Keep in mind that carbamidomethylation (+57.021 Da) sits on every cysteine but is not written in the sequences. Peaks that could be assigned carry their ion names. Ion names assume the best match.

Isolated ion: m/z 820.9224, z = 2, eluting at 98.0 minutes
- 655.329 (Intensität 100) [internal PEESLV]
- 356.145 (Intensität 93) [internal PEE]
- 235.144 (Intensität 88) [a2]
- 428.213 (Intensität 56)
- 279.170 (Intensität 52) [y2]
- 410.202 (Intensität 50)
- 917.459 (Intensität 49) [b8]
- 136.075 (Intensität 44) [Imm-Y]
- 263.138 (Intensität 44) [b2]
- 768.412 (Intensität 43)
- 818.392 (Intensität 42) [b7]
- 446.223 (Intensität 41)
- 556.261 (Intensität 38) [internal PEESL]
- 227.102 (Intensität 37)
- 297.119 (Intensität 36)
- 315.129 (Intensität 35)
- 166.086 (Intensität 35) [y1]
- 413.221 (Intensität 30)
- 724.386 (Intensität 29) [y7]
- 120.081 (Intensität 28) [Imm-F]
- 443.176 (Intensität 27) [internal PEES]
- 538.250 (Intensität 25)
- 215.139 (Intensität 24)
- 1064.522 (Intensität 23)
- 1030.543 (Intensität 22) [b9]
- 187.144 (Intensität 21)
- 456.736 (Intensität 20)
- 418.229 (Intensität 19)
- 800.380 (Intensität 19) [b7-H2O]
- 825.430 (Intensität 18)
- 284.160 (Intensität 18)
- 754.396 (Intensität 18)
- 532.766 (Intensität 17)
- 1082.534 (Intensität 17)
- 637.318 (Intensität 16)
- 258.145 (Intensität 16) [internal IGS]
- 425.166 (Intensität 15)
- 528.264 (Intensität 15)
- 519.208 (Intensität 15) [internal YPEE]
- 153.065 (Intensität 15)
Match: VYPEESLVIGSSTLF (good, 90%)
Mods: none
Chemical formula: C76H117N15O25
Matched intensity: 55%
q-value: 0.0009
Source protein: X-ray repair cross-complementing protein 6 (XRCC6, P12956)

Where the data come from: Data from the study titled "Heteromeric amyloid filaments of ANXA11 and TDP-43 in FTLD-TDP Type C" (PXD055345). The material is from Homo sapiens. Recorded for this sample: material: prefrontal cortex, sarkosyl-insoluble filament extract; clinical group: FTLD-TDP type C; extract: sarkosyl-insoluble, chymotrypsin digest; fraction: 4. Enzyme: chymotrypsin. The mass spectrometer used was Q Exactive Plus, with HCD as the fragmentation method.